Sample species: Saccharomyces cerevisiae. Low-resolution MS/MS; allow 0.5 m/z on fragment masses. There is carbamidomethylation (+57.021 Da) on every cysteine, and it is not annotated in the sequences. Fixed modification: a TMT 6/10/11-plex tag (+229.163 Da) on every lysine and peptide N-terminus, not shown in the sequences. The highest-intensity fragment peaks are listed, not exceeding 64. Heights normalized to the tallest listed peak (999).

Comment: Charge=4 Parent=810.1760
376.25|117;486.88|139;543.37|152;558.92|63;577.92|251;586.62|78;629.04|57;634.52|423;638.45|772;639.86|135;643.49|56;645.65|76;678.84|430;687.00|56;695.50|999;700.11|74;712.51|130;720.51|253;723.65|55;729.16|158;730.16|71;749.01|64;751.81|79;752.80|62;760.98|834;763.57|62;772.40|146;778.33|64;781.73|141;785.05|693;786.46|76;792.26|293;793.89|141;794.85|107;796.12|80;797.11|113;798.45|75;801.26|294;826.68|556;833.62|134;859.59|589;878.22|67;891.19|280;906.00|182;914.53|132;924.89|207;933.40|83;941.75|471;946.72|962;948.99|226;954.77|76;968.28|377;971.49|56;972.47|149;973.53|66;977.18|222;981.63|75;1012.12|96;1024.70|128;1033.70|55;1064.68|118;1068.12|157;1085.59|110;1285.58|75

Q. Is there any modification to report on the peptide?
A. No modifications to list.

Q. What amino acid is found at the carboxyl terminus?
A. Lysine, written K.

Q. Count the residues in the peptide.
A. A total of 22 residues.

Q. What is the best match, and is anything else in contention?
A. CQPDELISLATEMMNPNETTKK (secure)

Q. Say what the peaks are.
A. 376.25 [y1], 638.45 [y7++], 678.84 [b10++], 695.50 [y8++], 720.51 [b11-H2O++], 760.98 [y9++], 785.05 [b12-H2O++], 793.89 [b12++ or y17+++], 826.68 [y10++], 859.59 [b13++], 891.19 [y11++], 924.89 [b14++], 941.75 [y12++], 972.47 [b6], 973.53 [b6 M+1], 977.18 [y13++], 1024.70 [y14-H2O++], 1033.70 [y14++], 1064.68 [y5], 1068.12 [y15-H2O++], 1085.59 [b7], 1285.58 [b9]